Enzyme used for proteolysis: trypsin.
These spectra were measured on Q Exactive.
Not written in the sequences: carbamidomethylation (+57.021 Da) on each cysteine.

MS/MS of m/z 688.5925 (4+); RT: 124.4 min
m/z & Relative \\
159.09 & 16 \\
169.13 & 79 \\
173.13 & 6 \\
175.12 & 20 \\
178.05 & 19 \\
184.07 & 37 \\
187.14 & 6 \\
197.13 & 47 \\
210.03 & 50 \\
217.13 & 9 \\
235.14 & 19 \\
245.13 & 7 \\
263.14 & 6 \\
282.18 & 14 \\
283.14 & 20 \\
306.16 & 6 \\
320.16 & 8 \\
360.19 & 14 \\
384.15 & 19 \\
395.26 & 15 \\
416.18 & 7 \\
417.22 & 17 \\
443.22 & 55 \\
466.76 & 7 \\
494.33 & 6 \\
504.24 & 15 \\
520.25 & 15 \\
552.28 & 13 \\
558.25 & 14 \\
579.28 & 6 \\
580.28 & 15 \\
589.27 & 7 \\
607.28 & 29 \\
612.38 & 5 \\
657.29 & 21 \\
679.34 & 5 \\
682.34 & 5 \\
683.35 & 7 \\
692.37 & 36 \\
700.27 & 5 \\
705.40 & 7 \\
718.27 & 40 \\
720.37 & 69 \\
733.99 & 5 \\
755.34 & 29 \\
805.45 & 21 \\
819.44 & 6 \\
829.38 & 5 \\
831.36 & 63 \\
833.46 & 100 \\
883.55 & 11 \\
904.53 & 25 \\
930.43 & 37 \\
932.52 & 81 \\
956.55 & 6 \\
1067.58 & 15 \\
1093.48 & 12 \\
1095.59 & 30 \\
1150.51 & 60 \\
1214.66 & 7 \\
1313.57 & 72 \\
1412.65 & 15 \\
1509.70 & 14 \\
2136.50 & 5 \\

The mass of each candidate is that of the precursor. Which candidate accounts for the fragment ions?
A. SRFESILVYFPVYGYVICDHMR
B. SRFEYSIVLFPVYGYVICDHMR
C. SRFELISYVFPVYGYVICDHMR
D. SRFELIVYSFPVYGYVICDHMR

Answer A: SRFESILVYFPVYGYVICDHMR.

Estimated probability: 99%
Labelled peaks: 169.13 (int(PV-CO)), 175.12 (y1), 197.13 (int(PV)), 217.13 (int(FP-CO)), 235.14 (int(VY-CO)), 245.13 (int(FP)), 263.14 (int(VY)), 306.16 (y2), 320.16 (int(VYG)), 360.19 (int(PVY)), 384.15 (int(YGY)), 416.18 (y6^2), 443.22 (y3), 466.76 (b8^2), 520.25 (b4), 558.25 (y4), 589.27 (b5-H2O), 607.28 (b5), 657.29 (y10^2), 679.34 (int(PVYGYV)), 692.37 (a6), 700.27 (y5-H2O), 718.27 (y5), 720.37 (b6), 755.34 (y12^2), 805.45 (a7), 831.36 (y6), 833.46 (b7), 904.53 (a8), 930.43 (y7), 932.52 (b8), 1067.58 (a9), 1093.48 (y8), 1095.59 (b9), 1150.51 (y9), 1313.57 (y10), 1412.65 (y11), 1509.70 (y12)